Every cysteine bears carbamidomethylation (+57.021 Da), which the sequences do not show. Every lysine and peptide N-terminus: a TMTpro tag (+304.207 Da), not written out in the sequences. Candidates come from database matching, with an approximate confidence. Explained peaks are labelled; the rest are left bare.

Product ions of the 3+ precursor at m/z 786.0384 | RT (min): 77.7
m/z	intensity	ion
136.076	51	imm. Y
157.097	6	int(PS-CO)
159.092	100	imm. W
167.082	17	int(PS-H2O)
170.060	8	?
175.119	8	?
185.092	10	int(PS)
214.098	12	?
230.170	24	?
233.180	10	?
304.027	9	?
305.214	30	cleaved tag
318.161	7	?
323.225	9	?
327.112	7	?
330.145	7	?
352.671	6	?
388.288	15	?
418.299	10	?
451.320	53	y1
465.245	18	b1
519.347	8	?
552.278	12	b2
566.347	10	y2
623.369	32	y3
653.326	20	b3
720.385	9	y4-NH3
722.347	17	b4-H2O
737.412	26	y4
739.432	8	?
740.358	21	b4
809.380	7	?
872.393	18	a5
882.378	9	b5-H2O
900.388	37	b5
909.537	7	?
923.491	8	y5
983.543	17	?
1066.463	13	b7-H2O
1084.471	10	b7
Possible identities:
- CSTSCPSYWWNGDK	0.99
PTMs: only the fixed ones | Specificity: one end was not made by the enzyme | Order not shown by the fragments: P6-S7, Y8-W9

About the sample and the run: The sample is from Rattus norvegicus. Sample conditions: strain: Wistar (RjHan:WI), male; material: liver; fraction: 1. Protease used: trypsin. The peptide ions were fragmented by HCD; the mass spectrometer was Q Exactive HF.